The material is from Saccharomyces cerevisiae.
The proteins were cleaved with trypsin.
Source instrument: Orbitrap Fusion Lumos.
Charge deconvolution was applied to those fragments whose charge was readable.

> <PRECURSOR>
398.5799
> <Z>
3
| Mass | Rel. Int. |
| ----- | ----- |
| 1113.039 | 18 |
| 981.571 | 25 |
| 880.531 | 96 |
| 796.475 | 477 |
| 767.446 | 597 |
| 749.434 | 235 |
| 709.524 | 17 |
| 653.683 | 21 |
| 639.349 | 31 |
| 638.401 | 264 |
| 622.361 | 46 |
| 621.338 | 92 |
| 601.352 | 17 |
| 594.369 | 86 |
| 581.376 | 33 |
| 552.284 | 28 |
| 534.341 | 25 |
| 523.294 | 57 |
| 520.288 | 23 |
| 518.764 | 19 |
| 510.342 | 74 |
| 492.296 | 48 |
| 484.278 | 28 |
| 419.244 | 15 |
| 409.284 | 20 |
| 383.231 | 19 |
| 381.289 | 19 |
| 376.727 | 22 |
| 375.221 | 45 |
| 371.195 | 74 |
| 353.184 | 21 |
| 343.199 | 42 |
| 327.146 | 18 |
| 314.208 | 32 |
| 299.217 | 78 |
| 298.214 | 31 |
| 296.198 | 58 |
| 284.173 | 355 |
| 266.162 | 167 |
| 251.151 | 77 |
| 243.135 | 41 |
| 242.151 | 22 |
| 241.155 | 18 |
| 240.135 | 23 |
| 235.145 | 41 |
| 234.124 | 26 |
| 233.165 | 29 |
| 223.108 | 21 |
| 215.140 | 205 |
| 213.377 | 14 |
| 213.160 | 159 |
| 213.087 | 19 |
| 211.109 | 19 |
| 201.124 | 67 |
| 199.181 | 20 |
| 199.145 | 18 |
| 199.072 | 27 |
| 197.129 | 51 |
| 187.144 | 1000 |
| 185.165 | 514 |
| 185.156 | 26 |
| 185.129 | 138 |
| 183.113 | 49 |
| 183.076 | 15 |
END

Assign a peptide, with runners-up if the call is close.
LVTIEGALIHK
Estimated probability: 99%

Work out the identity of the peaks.
VT-H2O internal at 183.11, AL internal at 185.13, a2 at 185.17, TI-CO internal at 187.14, TI-H2O internal at 197.13, VT internal at 201.12, b2 at 213.16, TI internal at 215.14, GAL internal at 242.15, IE internal at 243.14, IH internal at 251.15, y2-H2O at 266.16, y2 at 284.17, b3-H2O at 296.20, ALI internal at 298.21, b3 at 314.21, IEGA internal at 371.20, y7-H2O²⁺ at 375.22, b4-H2O at 409.28, y4 at 510.34, y5 at 581.38, y6 at 638.40, y7-H2O at 749.43, y7 at 767.45, y8 at 880.53, y9 at 981.57

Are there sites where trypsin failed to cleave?
None.

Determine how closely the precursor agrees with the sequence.
The theoretical value, m/z 398.5799, yields a relative error of -0.1 ppm.

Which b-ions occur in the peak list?
b2 and b3.

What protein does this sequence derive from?
Structural maintenance of chromosomes protein 1 (SMC1, P32908), residues 651 to 661.